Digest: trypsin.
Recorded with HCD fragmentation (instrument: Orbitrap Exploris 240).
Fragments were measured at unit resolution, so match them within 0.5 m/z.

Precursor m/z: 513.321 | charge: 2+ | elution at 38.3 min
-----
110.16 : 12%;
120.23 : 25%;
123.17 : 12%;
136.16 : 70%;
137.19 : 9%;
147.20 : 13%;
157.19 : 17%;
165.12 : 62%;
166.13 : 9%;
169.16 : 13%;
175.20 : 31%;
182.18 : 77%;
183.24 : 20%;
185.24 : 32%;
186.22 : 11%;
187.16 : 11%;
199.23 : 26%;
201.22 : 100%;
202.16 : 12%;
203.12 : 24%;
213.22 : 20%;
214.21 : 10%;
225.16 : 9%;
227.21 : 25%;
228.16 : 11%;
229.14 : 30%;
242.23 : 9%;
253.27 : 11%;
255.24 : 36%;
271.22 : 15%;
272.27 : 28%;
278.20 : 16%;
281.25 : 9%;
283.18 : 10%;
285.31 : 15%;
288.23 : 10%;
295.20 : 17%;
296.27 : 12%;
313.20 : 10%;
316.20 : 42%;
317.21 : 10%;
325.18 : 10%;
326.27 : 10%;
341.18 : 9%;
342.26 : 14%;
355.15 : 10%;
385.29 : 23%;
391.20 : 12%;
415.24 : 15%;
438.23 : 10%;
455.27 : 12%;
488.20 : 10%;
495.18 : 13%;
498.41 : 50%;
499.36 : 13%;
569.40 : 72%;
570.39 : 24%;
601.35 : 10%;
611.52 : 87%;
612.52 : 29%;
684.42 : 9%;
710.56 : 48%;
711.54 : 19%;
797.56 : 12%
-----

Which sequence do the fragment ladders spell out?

Precursor neutral mass is 1024.627 Da (m/z 513.321, charge state 2+).

Take water plus a proton (19.018) as the start and read the y series from the C-terminus:
y1 175.20: +156.18 = R
y2 272.27: +97.07 = P
y3 385.29: +113.02 = L/I
y4 498.41: +113.12 = L/I
y5 611.52: +113.11 = L/I
y6 710.56: +99.04 = V
Gap between the last y ion and the whole peptide (MH+): 315.07 = a gap consistent with E + W

b-ion ladder, read starting at the N-terminus, from a single proton (1.007):
b2 203.12: +202.11 = a gap consistent with A + M, or C + V, or D + S, or T + T
b3 316.20: +113.08 = L/I
b4 415.24: +99.04 = V

These singly charged ions give only part of the sequence: <gap 202.11>LVLLLPR. Leu and Ile weigh the same, so both are written L.

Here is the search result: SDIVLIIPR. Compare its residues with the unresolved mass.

202.11 Da is SD, whose residues add up to 202.059.
Total: 1024.628 Da calculated, 1024.627 Da from the precursor.

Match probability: 0.99
Fragment ions: 157.19 is y1-H2O; 175.20 is y1; 203.12 is b2; 255.24 is y2-NH3; 272.27 is y2; 288.23 is a3; 316.20 is b3; 385.29 is y3; 415.24 is b4; 498.41 is y4; 499.36 is y4 isotope; 611.52 is y5; 612.52 is y5 isotope; 710.56 is y6; 711.54 is y6 isotope